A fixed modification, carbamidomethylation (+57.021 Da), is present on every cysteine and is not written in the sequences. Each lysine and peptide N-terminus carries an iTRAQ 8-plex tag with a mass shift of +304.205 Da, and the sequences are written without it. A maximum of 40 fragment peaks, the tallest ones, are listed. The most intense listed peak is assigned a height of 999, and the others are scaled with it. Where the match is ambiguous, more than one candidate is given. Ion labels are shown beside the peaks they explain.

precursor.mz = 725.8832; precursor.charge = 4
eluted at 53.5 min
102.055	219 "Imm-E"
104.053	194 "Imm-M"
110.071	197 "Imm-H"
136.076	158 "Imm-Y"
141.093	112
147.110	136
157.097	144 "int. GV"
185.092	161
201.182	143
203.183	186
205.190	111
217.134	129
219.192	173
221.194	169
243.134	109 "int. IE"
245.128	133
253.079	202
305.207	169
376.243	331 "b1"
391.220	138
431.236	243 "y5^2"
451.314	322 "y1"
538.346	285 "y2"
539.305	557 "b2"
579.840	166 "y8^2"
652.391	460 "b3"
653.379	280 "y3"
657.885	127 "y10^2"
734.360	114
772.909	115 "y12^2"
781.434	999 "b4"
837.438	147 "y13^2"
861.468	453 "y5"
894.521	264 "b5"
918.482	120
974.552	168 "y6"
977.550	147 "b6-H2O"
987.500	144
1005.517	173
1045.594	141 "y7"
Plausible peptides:
- AYIEITTMEDDGVLAIHAN[+0.9840]SK (confident)
Modified residues: deamidation on N19; Molecular formula: C113[13C]14H206N30[15N]2O42S; Calculated monoisotopic mass: 2899.5098 Da; Mass error: -2.1 ppm; Intensity explained: 71%; Cleavages seen: 15 of 20; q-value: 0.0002; Observed mass: 2899.504 Da

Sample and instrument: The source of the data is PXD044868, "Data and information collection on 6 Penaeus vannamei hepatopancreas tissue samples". Derived from Penaeus vannamei. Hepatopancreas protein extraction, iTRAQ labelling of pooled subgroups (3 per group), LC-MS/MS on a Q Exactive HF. The proteins underwent trypsin digestion. Acquisition was done on Q Exactive HF.